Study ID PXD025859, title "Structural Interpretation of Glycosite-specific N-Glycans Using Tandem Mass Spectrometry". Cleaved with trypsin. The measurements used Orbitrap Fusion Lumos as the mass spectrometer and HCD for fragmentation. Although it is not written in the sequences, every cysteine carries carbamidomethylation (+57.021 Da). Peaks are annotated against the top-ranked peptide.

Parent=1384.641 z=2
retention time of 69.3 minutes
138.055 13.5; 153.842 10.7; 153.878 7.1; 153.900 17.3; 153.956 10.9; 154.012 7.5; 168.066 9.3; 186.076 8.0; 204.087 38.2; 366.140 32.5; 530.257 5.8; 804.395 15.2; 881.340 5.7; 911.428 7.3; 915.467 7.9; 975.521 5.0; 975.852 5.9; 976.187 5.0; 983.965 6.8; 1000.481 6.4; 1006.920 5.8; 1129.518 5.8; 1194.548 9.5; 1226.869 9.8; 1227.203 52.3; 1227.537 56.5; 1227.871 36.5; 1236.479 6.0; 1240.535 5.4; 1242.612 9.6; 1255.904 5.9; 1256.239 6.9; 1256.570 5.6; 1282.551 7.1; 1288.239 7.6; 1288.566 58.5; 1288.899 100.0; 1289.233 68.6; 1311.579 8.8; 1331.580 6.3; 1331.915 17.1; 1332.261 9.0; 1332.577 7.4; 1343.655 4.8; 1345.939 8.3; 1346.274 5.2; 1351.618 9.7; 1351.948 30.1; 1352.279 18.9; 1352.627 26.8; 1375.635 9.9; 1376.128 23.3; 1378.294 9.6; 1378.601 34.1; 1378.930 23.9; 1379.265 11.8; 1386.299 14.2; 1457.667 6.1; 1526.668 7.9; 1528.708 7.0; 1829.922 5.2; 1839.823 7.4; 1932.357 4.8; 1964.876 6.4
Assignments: 804.395: y7 | 911.428: b8-18 | 1000.481: b9 | 1129.518: b10 | 1240.535: y10 | 1242.612: b11 | 1311.579: y11 | 1343.655: b12 | 1352.627: parent-64^2+ | 1375.635: parent-18^2+ | 1376.128: parent-17^2+ | 1526.668: y13 | 1528.708: b14 | 1839.823: y16 | 1964.876: b17
Possible identities:
1. AYHEQ(deam)LSVAEITNACFEPANQ(deam)M(ox)VK, probability 0.65
2. AYHEQ(deam)LSVAEITNACFEPAN(deam)QM(ox)VK, probability 0.20
Positional isomers that this scan does not fully resolve.
Measured neutral mass: 2767.267 Da